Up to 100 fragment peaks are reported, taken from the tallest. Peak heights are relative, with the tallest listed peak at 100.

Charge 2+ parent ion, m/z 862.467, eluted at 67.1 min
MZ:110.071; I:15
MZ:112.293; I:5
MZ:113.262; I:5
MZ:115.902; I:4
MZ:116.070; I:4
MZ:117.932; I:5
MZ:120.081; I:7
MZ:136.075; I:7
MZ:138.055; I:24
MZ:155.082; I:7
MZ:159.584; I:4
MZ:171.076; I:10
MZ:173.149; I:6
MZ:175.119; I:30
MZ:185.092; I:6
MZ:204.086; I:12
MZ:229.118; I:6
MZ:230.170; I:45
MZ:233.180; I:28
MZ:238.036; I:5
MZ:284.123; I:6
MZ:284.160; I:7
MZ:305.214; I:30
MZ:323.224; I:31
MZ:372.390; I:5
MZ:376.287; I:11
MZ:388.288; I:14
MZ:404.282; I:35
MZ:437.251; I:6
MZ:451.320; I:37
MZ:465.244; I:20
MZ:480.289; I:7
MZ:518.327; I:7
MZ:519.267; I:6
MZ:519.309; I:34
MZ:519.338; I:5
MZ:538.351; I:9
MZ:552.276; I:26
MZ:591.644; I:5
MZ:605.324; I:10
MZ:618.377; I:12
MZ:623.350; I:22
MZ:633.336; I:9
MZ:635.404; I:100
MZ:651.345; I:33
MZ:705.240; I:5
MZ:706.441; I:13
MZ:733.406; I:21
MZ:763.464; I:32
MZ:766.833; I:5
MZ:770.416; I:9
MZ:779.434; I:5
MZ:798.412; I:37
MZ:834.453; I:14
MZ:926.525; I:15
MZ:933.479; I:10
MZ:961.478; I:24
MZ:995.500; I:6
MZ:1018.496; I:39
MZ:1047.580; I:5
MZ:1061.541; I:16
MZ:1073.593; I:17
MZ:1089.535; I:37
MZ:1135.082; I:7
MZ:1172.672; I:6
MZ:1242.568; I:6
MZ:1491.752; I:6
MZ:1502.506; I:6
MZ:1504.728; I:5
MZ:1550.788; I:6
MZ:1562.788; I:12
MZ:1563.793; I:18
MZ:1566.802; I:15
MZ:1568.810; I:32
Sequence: (tmtpro)-C(cam)SVFYGAPSK(tmtpro)
Probability: 99%
Formula: C66[13C]14H124N14[15N]4O21S
Calculated monoisotopic mass: 1722.9260 Da
Backbone bonds with an ion: 9 of 9
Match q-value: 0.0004
Precursor neutral mass: 1722.919 Da
Peak annotations:
- y1+, 451.320
- y2+, 538.351
- y3+, 635.404
- y4+, 706.441
- y5+, 763.464
- y6+, 926.525
- y7+, 1073.593
- y8+, 1172.672
- b1+, 465.244
- b2+, 552.276
- b3+, 651.345
- b4+, 798.412
- b5+, 961.478
- b6+, 1018.496
- b7+, 1089.535
- y3-NH3+, 618.377
- b3-H2O+, 633.336
- a1+, 437.251
- a3+, 623.350
- a4+, 770.416
- a5+, 933.479
- a7+, 1061.541
- internal PS, 185.092
- imm. F, 120.081
- imm. Y, 136.075
- intact tag, 305.214

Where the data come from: Taxon: Homo sapiens. Protein cleavage by trypsin. Instrument: Orbitrap Exploris 480 (fragmentation by HCD).